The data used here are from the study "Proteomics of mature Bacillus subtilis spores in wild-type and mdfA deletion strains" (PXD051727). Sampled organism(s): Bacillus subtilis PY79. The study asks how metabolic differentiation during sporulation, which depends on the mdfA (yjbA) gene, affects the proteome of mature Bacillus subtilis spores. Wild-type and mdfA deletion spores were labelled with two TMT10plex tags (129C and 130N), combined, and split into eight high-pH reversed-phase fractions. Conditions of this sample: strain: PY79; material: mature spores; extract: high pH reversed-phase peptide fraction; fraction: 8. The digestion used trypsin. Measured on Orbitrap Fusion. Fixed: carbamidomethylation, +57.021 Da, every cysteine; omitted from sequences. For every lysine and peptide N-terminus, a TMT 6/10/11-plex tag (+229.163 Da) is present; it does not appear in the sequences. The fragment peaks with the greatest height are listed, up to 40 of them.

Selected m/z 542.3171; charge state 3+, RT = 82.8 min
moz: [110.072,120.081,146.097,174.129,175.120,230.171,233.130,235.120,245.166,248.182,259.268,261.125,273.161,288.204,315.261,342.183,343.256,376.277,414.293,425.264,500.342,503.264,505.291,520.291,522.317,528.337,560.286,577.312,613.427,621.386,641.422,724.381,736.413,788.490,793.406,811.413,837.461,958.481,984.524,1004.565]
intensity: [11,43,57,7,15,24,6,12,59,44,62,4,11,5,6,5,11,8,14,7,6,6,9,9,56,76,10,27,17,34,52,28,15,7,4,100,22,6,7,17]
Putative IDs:
* IANLFTDVPHLR - confident
Mods: only the fixed ones
Molecular formula: C72[13C]4H122N19[15N]O19
Theoretical neutral mass: 1623.9300 Da
Error: -0.3 ppm
Precursor neutral mass: 1623.929 Da
Residues whose order the peaks leave open: none
Matched peaks:
- immonium H, 110.072
- immonium F, 120.081
- y1+, 175.120
- cleaved tag, 230.171
- internal-PH, 235.120
- y2+, 288.204
- a1+, 315.261
- b1+, 343.256
- b2+, 414.293
- y3+, 425.264
- a3+, 500.342
- y4-NH3+, 505.291
- y4+, 522.317
- b3+, 528.337
- a4+, 613.427
- y5+, 621.386
- b4+, 641.422
- y6+, 736.413
- b5+, 788.490
- y7+, 837.461
- y8+, 984.524
- b7+, 1004.565